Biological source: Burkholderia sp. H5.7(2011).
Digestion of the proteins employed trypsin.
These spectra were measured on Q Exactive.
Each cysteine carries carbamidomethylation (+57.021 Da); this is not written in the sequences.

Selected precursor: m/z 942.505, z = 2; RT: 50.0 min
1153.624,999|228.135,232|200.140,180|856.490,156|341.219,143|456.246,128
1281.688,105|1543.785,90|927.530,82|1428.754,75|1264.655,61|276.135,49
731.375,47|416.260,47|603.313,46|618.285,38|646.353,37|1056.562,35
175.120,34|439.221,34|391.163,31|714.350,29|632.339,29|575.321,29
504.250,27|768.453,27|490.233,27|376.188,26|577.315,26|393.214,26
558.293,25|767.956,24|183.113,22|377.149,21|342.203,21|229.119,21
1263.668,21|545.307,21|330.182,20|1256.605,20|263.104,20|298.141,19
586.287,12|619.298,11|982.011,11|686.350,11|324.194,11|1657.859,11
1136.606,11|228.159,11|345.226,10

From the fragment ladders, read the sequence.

Converting the precursor at m/z 942.505 (2+) to neutral mass gives 1882.995 Da.

The y series is read from the C-terminus and starts from water plus a proton (19.018):
y1 175.120: +156.102 = R
y3 345.226: +170.106 = possibly A + V, or G + L/I (order not shown)
y4 416.260: +71.034 = A
y5 545.307: +129.047 = E
y6 646.353: +101.046 = T
y8 856.490: +210.137 = possibly L/I + P (order not shown)
y9 927.530: +71.040 = A
y10 1056.562: +129.032 = E
y11 1153.624: +97.062 = P
y12 1281.688: +128.064 = Q
y13 1428.754: +147.066 = F
y14 1543.785: +115.031 = D
Final y -> MH+: 340.22 = a stretch that the mass alone does not identify

b ladder as read from the N-terminus, with a proton (1.007) as the base:
b2 228.135: +227.128 = possibly A + R, or L/I + N, or Q + V (order not shown)
b3 341.219: +113.084 = L/I
b4 456.246: +115.027 = D
b5 603.313: +147.067 = F
b6 731.375: +128.062 = Q

That gives <gap 227.128>LDFQPEA<gap 210.137>TEA<gap 170.106>R; these steps do not settle the rest. Read L as L or I.

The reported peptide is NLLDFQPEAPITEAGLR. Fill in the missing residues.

NL accounts for the 227.128 gap (calc. 227.127).
PI accounts for the 210.137 gap (calc. 210.137).
GL accounts for the 170.106 gap (calc. 170.106).
Its calculated mass is 1882.979 Da, and the precursor gives 1882.995.

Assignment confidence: very strong
Fragment annotation: 175.120 (y(1)); 200.140 (a(2)); 228.135 (b(2)); 229.119 (int. LD); 263.104 (int. DF); 276.135 (int. FQ); 298.141 (int. PEA); 324.194 (b(3)-NH3); 341.219 (b(3)); 342.203 (int. LLD); 345.226 (y(3)); 376.188 (int. LDF); 391.163 (int. DFQ); 416.260 (y(4)); 439.221 (b(4)-NH3); 456.246 (b(4)); 504.250 (int. LDFQ); 545.307 (y(5)); 575.321 (a(5)); 577.315 (y(11)^2); 586.287 (b(5)-NH3); 603.313 (b(5)); 632.339 (y(12)-H2O^2); 646.353 (y(6)); 714.350 (b(6)-NH3); 731.375 (b(6)); 856.490 (y(8)); 927.530 (y(9)); 1056.562 (y(10)); 1136.606 (y(11)-NH3); 1153.624 (y(11)); 1263.668 (y(12)-H2O); 1264.655 (y(12)-NH3); 1281.688 (y(12)); 1428.754 (y(13)); 1543.785 (y(14))